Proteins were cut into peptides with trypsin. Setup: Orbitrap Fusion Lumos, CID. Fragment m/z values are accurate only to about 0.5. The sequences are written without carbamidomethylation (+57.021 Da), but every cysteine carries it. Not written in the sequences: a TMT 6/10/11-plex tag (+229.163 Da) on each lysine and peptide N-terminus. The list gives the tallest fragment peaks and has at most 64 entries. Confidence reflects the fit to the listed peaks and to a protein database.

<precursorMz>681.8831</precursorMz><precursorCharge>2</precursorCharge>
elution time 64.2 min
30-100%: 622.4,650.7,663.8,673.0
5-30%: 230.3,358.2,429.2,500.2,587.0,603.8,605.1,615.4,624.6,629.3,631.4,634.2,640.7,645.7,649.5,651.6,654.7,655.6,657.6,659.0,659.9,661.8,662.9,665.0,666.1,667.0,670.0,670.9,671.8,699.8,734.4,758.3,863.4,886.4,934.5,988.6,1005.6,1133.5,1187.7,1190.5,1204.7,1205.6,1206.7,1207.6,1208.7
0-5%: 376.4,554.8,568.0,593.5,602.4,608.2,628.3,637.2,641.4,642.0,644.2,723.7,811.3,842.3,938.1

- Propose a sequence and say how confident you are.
  QAAEEQKT, 99%

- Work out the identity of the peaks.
  673.0 precursor-H2O++
622.4 b7++
1005.6 y7+
629.3 b4+
863.4 y5+
934.5 y6+
758.3 b5+
358.2 b1+
734.4 y4+
500.2 b3+
429.2 b2+
886.4 b6+

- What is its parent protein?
  Cytochrome c oxidase assembly protein COX14 (Cox14, Q5XFV8), residues 46 to 53.

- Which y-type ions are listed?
  y4, y5, y6 and y7.

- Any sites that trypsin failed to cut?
  Count: 1. Location: after K7.